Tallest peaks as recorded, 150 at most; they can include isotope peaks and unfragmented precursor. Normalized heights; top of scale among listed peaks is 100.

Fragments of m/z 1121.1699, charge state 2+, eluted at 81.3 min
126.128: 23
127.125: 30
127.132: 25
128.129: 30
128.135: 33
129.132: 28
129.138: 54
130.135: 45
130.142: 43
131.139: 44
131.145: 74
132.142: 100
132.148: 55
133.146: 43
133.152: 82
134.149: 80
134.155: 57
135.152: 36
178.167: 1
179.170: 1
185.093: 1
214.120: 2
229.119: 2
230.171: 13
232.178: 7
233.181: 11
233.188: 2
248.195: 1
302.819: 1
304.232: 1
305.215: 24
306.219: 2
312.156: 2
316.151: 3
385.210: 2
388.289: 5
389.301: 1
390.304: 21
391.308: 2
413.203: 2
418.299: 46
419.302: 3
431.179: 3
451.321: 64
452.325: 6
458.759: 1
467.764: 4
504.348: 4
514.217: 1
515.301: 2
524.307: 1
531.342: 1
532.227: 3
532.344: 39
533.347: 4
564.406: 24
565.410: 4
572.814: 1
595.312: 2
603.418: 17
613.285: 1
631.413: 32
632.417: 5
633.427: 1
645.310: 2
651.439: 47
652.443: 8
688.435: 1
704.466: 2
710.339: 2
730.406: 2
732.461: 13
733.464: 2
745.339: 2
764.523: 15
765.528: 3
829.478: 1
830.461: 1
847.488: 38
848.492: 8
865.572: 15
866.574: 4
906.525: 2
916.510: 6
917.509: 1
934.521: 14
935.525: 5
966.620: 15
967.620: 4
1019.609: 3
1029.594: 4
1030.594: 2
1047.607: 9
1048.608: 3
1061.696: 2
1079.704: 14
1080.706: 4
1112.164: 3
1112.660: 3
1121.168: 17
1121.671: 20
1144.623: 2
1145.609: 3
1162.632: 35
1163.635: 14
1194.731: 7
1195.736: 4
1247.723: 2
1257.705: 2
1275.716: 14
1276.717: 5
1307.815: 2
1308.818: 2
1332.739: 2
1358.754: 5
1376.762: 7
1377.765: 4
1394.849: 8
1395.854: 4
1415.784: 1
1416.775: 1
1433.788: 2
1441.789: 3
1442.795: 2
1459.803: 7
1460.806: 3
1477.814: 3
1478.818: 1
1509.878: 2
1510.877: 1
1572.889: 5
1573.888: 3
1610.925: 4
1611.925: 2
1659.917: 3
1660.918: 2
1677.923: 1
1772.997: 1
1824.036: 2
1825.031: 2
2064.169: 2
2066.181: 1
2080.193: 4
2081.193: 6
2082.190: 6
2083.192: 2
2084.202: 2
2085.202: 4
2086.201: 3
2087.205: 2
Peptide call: [+304.2071]-INVTDSLDLTTLSIK[+304.2071] (99%)
PTMs: a TMTpro tag on the N-terminus and a TMTpro tag on K15 | Elemental formula: C87[13C]14H175N19[15N]4O32 | Calculated monoisotopic mass: 2240.3125 Da | Error: +5.7 ppm | Bonds covered: 14 of 14 | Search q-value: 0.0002 | Measured neutral mass: 2240.325 Da | Stretches of unproven order: none
Peaks accounted for: 132.14 is reporter ion | 133.15 is reporter ion | 134.15 is reporter ion | 131.15 is reporter ion | 451.32 is y1+ | 134.16 is reporter ion | 132.15 is reporter ion | 129.14 is reporter ion | 651.44 is y3+ | 418.30 is b1+ | 130.14 is reporter ion | 131.14 is reporter ion | 130.14 is reporter ion | 133.15 is reporter ion | 532.34 is b2+ | 847.49 is b5+ | 135.15 is reporter ion | 1162.63 is b8+ | 128.14 is reporter ion | 631.41 is b3+ | 128.13 is reporter ion | 127.13 is reporter ion | 129.13 is reporter ion | 127.13 is reporter ion | 305.22 is whole tag | 564.41 is y2+ | 126.13 is reporter ion | 390.30 is a1+ | 1121.67 is p++ iso1 | 603.42 is a3+ | 1121.17 is p++ | 966.62 is y6+ | 764.52 is y4+ | 865.57 is y5+ | 1163.64 is b8+ iso1 | 1275.72 is b9+ | 1079.70 is y7+ | 934.52 is b6+ | 732.46 is b4+ | 1047.61 is b7+ | 848.49 is b5+ iso1 | 1394.85 is y10+ | 652.44 is y3+ iso1 | 1194.73 is y8+ | 1376.76 is b10+ | 1459.80 is b11-H2O+ | 452.33 is y1+ iso1 | 916.51 is b6-H2O+ | 1358.75 is b10-H2O+ | 1276.72 is b9+ iso1 | 632.42 is b3+ iso1 | 935.53 is b6+ iso1 | 1572.89 is b12-H2O+ | 1080.71 is y7+ iso1 | 866.57 is y5+ iso1 | 1195.74 is y8+ iso1 | 1029.59 is b7-H2O+ | 1377.77 is b10+ iso1 | 565.41 is y2+ iso1 | 967.62 is y6+ iso1 | 1395.85 is y10+ iso1 | 1610.93 is y12+ | 533.35 is b2+ iso1 | 504.35 is a2+ | 1573.89 is b12-H2O+ iso1 | 1145.61 is b8-NH3+ | 419.30 is b1+ iso1 | 1019.61 is a7+ | 431.18 is internal DSLD | 765.53 is y4+ iso1 | 1460.81 is b11-H2O+ iso1 | 1112.16 is p-H2O++ | 1048.61 is b7+ iso1 | 1659.92 is b13-H2O+ | 1112.66 is p-H2O++ iso1 | 316.15 is internal VTD | 1477.81 is b11+ | 1247.72 is a9+ | 1030.59 is b7-H2O+ iso1 | 906.53 is a6+ | 1307.82 is y9+ | 214.12 is internal NV | 733.46 is b4+ iso1 | 1824.04 is y14+ | 704.47 is a4+ | 1509.88 is y11+ | 1825.03 is y14+ iso1 | 391.31 is a1+ iso1 | 1611.93 is y12+ iso1 | 306.22 is whole tag iso1 | 1144.62 is b8-H2O+ | 1660.92 is b13-H2O+ iso1 | 1061.70 is y7-H2O+ | 1257.71 is b9-H2O+ | 1308.82 is y9+ iso1 | 229.12 is internal LD | 633.43 is y3-H2O+ | 1773.00 is b14-H2O+ | 829.48 is b5-H2O+ | 830.46 is b5-NH3+ | 1510.88 is y11+ iso1 | 1478.82 is b11+ iso1 | 1677.92 is b13+ | 917.51 is b6-H2O+ iso1

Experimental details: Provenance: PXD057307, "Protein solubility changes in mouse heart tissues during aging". The sample analysed here came from Mus musculus. Conditions of this sample: material: heart tissue; fraction: 31. The proteins underwent trypsin digestion. Mass spectrometer: Q Exactive HF. Fragmentation method: HCD.